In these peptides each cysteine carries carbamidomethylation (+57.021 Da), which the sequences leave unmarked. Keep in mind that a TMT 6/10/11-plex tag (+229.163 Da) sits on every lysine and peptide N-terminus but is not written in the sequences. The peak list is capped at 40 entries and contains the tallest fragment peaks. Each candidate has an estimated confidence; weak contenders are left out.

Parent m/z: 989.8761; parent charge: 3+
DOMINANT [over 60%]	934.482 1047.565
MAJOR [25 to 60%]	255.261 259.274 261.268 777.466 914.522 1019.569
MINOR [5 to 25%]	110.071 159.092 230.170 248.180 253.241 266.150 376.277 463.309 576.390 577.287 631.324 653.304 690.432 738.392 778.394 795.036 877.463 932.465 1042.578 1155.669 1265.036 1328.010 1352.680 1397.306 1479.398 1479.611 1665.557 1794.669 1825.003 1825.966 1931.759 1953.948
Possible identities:
1. QTGDFVGLPPAWNSLLQHSNISK | almost certain, 99%
PTMs: only the fixed ones; Elemental formula: C129[13C]8H213N33[15N]2O38; Calculated monoisotopic mass: 2966.6020 Da; Precursor error: +1.5 ppm; Matched intensity: 66%; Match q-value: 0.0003; Protein: non-specific serine/threonine protein kinase (MGAL_10B094102, A0A8B6HFZ0); Position in protein: 39-61; Observed mass: 2966.606 Da; Order not shown by the fragments: Q1-D4, P9-L15
Ions assigned: 376.277 = y_1, 463.309 = y_2, 576.390 = y_3, 690.432 = y_4, 777.466 = y_5, 914.522 = y_6, 1042.578 = y_7, 1155.669 = y_8, 631.324 = b_4, 778.394 = b_5, 877.463 = b_6, 934.482 = b_7, 1047.565 = b_8, 1019.569 = a_8, 266.150 = internal PPA, 653.304 = internal PPAWNS, 110.071 = immonium H, 159.092 = immonium W, 230.170 = tag ion

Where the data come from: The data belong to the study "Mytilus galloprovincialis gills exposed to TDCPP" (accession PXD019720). The biological source of the sample is Mytilus galloprovincialis. Recorded for this sample: run type: fraction series; material: gills; mixed conditions: control, solvent control (acetone) and TDCPP 10 µg/L at 7 and 28 days; extract: high pH reversed-phase peptide fraction; fraction: fraction 8. The enzyme used for digestion was trypsin. Instrument used: LTQ Orbitrap Elite.